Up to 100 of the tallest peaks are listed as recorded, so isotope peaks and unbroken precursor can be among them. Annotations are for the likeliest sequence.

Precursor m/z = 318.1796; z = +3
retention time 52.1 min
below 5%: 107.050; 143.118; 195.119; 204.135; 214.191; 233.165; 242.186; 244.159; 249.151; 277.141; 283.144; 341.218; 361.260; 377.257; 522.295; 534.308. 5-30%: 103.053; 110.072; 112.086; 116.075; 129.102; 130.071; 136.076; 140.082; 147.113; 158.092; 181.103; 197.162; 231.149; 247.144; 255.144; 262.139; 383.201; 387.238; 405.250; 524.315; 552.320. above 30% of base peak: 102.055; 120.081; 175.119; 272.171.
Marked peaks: imm(E) = 102.055 | imm(R-NH3) = 112.086 | imm(F) = 120.081 | imm(Y) = 136.076 | y1-NH3 = 158.092 | y1 = 175.119 | a2 = 214.191 | b2 = 242.186 | y2-NH3 = 255.144 | y2 = 272.171 | a3 = 377.257 | y3-H2O = 383.201 | b3-H2O = 387.238 | b3 = 405.250 | b4-H2O = 534.308 | b4 = 552.320
Proposed peptide: KLYFEPR
Probability correct: 95%
Other candidates: none close
Mods: none
Monoisotopic mass: 951.5178 Da
Intensity explained: 71%
Bonds covered: 5 of 6
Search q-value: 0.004
Order not fixed by the main ion series: K1-L2

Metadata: Taxonomy: Campylobacter jejuni subsp. jejuni 81116. Sample details: strain: 81116; genome: CP000814; material: cells; extract: periplasmic proteins (osmotic shock, TCA precipitation); medium: BHI with 5% fetal bovine serum; time: 16-18 h; setting: microaerobic, 37 °C. The sample was digested using trypsin. MS instrument: Q Exactive.